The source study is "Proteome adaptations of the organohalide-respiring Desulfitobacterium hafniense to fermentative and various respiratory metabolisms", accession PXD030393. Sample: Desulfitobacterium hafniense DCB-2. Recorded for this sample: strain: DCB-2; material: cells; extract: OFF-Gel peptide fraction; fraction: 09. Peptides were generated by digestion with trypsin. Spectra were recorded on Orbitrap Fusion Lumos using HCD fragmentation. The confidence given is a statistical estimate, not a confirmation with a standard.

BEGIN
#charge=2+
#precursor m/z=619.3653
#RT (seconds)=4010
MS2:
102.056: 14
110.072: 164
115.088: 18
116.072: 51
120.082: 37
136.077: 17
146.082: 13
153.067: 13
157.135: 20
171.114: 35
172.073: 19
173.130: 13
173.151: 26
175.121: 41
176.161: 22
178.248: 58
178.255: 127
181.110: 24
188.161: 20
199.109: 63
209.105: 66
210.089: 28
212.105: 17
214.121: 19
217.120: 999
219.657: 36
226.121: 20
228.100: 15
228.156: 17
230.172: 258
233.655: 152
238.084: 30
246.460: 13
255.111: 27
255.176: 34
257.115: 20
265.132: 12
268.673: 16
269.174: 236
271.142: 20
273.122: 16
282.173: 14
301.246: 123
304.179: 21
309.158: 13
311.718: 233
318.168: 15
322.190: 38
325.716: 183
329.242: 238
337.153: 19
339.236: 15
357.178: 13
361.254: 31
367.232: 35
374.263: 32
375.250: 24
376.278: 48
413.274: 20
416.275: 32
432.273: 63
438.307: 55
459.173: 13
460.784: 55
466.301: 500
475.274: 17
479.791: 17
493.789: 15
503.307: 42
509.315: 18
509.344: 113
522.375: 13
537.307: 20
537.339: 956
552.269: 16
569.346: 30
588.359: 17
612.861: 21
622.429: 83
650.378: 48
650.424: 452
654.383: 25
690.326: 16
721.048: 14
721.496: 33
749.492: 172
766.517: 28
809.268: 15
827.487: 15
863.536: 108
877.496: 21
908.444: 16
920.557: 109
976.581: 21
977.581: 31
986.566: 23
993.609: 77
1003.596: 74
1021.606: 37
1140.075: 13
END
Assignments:
217.120	y2
537.339	b3
466.301	b2
650.424	b4
230.172	whole tag
329.242	b1
749.492	b5
110.072	H immonium
301.246	a1
509.344	a3
920.557	b7
863.536	b6
622.429	a4
993.609	a8
1003.596	b8-H2O
209.105	int(HA)
199.109	y2-H2O
432.273	b6 2+
438.307	a2
460.784	b7 2+
322.190	int(HAI)
1021.606	b8
721.496	a5
255.111	int(NGT-H2O)
181.110	int(HA-CO)
375.250	b5 2+
271.142	int(VNG)
172.073	int(NG)
214.121	int(VN)
273.122	int(NGT)
318.168	y3
102.056	y1-H2O
357.178	y4-H2O
Matches:
  [TMT6plex]-VHAIVNGTPT, 99%
Mods: a TMT 6/10/11-plex tag on the N-terminus
Elemental formula: C52[13C]4H93N14[15N]O16
Calculated mass: 1236.7029 Da
Precursor mass error: +10.6 ppm
Explained intensity: 68%
Backbone bonds with an ion: 8 of 9
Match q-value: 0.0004
Protein: Large ribosomal subunit protein bL28 (rpmB, B8FS67)
Position in protein: 36-45
Protein's organism: Desulfitobacterium hafniense
Measured neutral mass: 1236.716 Da
Specificity: one end was not made by the enzyme